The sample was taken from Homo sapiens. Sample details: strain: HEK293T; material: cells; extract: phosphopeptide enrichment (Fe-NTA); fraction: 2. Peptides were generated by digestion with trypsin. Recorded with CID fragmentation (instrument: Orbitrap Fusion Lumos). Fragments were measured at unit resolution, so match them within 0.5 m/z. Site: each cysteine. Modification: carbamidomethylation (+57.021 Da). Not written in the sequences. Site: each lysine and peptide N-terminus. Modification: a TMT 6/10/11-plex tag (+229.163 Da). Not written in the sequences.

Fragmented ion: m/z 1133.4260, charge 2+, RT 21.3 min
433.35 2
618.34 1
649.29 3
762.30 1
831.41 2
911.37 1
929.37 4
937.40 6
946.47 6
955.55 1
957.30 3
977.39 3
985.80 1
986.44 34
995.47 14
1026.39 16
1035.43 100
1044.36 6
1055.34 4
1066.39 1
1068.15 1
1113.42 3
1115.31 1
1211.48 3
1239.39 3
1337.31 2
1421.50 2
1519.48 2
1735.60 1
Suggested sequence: RYS[Phospho]GS[Phospho]DS[Phospho]DS[Phospho]ISEGK
Estimated probability: 0.90
Elemental formula: C75[13C]8H138N20[15N]2O43P4
Calculated mass: 2264.8448 Da
Bond coverage: 6 of 13
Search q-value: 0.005
Organism: Homo sapiens
Fragment assignments: y2 433.35, y4 649.29, y5 762.30, y6 929.37, y7 1044.36, y8 1211.48, b6 1055.34, b8 1337.31, y6-H3PO4 831.41, y6-H2O 911.37, y7-H3PO4 946.47, y7-H2O 1026.39, y8-H3PO4 1113.42, b3-H3PO4 618.34, b6-H3PO4 957.30, b8-H3PO4 1239.39, b10-H3PO4 1519.48, b12-H3PO4 1735.60